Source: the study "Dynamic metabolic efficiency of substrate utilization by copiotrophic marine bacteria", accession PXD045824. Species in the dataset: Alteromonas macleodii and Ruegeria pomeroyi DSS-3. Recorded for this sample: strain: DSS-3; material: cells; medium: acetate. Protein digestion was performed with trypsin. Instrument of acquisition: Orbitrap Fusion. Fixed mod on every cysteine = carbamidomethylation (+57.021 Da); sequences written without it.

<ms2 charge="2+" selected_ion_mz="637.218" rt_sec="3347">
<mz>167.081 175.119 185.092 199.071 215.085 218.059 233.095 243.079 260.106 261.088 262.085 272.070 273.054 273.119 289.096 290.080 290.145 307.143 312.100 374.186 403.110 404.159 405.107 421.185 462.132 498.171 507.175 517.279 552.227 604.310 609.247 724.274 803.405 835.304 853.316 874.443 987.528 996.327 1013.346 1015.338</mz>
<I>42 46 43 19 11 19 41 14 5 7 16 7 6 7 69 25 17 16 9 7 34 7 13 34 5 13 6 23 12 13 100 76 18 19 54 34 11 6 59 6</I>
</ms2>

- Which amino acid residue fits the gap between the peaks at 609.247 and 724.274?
  Spacing 115.027 -> aspartate (D), residue mass 115.027.

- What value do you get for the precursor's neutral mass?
  1272.421 Da, calculated as (m/z − 1.00728) × 2.

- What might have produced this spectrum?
  #1 EMCEDGMMDR: confident, 99%

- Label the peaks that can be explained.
  y1 175.119, y2 290.145, y3 421.185, y4 552.227, y5 609.247, y6 724.274, y7 853.316, y8 1013.346, y8²⁺ 507.175, b2 261.088, y2-NH3 273.119, y3-NH3 404.159, y7-H2O 835.304, y8-NH3 996.327, y8-H2O²⁺ 498.171, b2-H2O 243.079, b3-H2O 403.110, a2 233.095, CE-CO internal 262.085, CE-H2O internal 272.070, CE internal 290.080, CED internal 405.107, CEDG internal 462.132